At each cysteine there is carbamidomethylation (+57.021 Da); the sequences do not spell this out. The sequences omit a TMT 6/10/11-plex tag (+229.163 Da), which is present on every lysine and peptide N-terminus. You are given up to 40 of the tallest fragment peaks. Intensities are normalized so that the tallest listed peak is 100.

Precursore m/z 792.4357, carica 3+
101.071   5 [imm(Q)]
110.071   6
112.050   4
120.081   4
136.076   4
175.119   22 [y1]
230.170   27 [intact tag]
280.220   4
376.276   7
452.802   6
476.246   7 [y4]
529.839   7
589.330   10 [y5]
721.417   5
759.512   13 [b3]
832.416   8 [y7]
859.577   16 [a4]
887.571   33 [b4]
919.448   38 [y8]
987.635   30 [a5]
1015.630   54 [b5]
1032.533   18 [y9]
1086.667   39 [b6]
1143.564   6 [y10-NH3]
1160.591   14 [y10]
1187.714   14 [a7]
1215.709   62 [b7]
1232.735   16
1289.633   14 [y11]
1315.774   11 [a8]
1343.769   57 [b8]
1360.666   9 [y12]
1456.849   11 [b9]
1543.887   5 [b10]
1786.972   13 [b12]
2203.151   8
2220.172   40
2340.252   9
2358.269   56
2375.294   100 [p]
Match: KATQQAEQLSNELATER (prob. 0.99)
Intensity explained: 78%
Source protein: Myosin-11 (MYH11, P35749)
Location: 1761-1777
Protein's organism: Homo sapiens
Order not fixed by the main ion series: K1-T3, N11-E12, A14-E16

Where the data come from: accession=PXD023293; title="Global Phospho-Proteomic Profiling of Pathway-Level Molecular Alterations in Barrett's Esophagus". In terms of species, the sample is from Homo sapiens. The sample: material: esophageal biopsy; multiplexed: Barrett's esophagus, paired adjacent normal and non-Barrett's control biopsies. Peptides were produced with trypsin as the protease. The instrument was Q Exactive HF-X. Fragment peaks have been charge-reduced to 1+ wherever their charge could be determined.